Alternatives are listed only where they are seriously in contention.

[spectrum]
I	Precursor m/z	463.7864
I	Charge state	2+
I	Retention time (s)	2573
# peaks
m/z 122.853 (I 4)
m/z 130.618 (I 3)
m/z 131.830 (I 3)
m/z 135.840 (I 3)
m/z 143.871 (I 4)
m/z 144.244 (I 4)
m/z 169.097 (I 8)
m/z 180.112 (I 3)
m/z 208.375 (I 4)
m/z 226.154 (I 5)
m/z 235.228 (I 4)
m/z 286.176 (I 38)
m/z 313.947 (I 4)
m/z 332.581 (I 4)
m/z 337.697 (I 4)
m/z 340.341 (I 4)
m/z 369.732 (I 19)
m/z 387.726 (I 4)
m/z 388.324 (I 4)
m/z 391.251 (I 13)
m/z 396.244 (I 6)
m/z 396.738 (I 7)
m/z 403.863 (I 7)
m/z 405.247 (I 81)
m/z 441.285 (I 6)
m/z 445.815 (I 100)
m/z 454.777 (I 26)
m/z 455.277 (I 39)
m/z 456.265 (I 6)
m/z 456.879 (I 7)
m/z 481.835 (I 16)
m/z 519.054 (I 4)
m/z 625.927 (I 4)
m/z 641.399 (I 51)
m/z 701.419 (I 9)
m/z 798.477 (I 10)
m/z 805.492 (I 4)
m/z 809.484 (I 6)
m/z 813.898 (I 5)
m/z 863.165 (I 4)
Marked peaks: 169.097 int(PA); 226.154 b2; 286.176 y3; 369.732 b7^2; 396.244 b8-H2O^2; 396.738 b8-NH3^2; 405.247 b8^2; 441.285 b4; 454.777 p-H2O^2; 455.277 p-NH3^2; 641.399 b6; 701.419 y7; 798.477 y8; 809.484 b8
Match: KPKSSLPAV (0.99)
PTMs: none
Calculated monoisotopic mass: 925.5597 Da
Mass error: -1.5 ppm
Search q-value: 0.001
Protein match: Actin-binding protein WASF2 (WASF2, Q9Y6W5)
Order not fixed by the main ion series: K3-S4, S5-L6

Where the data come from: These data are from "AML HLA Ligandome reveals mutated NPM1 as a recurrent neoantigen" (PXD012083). Material from Homo sapiens was analysed. Conditions of this sample: material: peripheral blood mononuclear cells; clinical group: acute myeloid leukemia; extract: HLA-bound peptides (immunoprecipitation). Protease: none. Fragmentation was done with CID.